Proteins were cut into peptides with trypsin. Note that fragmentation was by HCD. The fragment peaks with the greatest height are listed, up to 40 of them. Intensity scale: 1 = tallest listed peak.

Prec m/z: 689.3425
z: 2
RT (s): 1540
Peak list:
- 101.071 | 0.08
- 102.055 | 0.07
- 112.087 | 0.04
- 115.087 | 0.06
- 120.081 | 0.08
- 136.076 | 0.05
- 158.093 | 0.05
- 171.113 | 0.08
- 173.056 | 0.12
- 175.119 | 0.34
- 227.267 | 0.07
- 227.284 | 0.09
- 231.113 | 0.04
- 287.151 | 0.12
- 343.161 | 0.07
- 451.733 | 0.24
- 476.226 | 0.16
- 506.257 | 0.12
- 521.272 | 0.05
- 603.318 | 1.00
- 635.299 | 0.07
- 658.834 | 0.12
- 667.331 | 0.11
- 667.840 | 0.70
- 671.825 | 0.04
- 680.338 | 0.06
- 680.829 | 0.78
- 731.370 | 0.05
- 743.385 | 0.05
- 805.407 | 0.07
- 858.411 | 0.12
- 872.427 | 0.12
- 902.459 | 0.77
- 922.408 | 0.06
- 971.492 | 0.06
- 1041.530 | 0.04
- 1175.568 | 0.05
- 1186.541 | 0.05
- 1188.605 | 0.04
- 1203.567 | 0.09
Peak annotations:
175.119,y1 +R
506.257,y4 +TTE
635.299,y5 +E
805.407,y7 +GI
902.459,y8 +P
451.733,y8^2
603.318,y10^2 +FR
173.056,b1 +[Carbamyl]-E
476.226,b3 +FR
743.385,b6 +PGI
872.427,b7 +E
1203.567,b10 +TTE
158.093,y1-NH3
1041.530,y9-NH3
521.272,y9-NH3^2
1188.605,y10-NH3
1186.541,b10-NH3
1175.568,a10
680.338,p-H2O^2
680.829,p-NH3^2
171.113,int(GI)
102.055,immonium E
112.087,immonium R-NH3
120.081,immonium F
Top hit: [Carbamyl]-EFRPGIETTER
Posterior probability: 0.85
Next best: something else, 0.15
PTMs: carbamylation on the N-terminus; Monoisotopic mass: 1376.6684 Da; Precursor error: +1.5 ppm; Explained intensity: 71%; Backbone bonds with an ion: 6 of 10; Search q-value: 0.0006; Neutral mass: 1376.670 Da; Residues the ladder does not order: F2-R3, G5-I6, T8-E10